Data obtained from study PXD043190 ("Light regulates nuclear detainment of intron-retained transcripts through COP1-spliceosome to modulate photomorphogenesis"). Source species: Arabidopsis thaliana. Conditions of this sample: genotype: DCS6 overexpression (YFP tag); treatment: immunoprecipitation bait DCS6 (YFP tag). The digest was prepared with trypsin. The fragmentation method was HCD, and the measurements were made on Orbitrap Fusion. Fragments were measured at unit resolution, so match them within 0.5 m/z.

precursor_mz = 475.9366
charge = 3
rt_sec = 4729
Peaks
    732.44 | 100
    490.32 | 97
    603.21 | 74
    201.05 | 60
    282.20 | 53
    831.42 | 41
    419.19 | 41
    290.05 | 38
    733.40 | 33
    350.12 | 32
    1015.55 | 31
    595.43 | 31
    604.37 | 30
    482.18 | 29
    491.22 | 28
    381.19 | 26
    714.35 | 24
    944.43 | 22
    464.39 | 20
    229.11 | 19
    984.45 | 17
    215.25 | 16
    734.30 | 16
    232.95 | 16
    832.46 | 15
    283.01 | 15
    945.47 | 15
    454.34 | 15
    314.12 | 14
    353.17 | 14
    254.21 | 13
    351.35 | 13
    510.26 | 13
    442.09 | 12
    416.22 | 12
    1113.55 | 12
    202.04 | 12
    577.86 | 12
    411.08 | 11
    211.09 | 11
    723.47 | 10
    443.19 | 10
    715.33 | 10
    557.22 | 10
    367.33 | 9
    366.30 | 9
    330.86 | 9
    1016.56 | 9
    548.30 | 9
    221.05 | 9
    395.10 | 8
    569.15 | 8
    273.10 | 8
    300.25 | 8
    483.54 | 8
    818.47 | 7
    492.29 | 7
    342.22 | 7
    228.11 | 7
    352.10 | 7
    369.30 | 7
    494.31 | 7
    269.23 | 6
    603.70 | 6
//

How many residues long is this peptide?
Residue count: 13.

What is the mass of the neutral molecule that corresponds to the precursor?
1424.788 Da [(m/z − 1.00728) × 3].

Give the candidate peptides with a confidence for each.
SLLPAIVELAEDR
ID confidence: 0.99

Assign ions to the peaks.
201.05 (b_2) | 273.10 (y_2-NH3) | 290.05 (y_2) | 314.12 (b_3) | 411.08 (b_4) | 416.22 (y_7^2) | 419.19 (y_3) | 454.34 (a_5) | 482.18 (b_5) | 490.32 (y_4) | 491.22 (y_4 isotope) | 557.22 (y_10^2) | 569.15 (b_11^2) | 595.43 (b_6) | 603.21 (y_5) | 732.44 (y_6) | 733.40 (y_6 isotope) | 831.42 (y_7) | 832.46 (y_7 isotope) | 944.43 (y_8) | 945.47 (y_8 isotope) | 1015.55 (y_9) | 1016.56 (y_9 isotope)

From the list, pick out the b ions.
b2, b3, b4, b5, b6 and b11.

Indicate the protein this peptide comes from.
Serine/threonine-protein phosphatase 2A 65 kDa regulatory subunit A alpha isoform (PP2AA1, Q38845), residues 397 to 409; it is shared, with other genes numbering 6.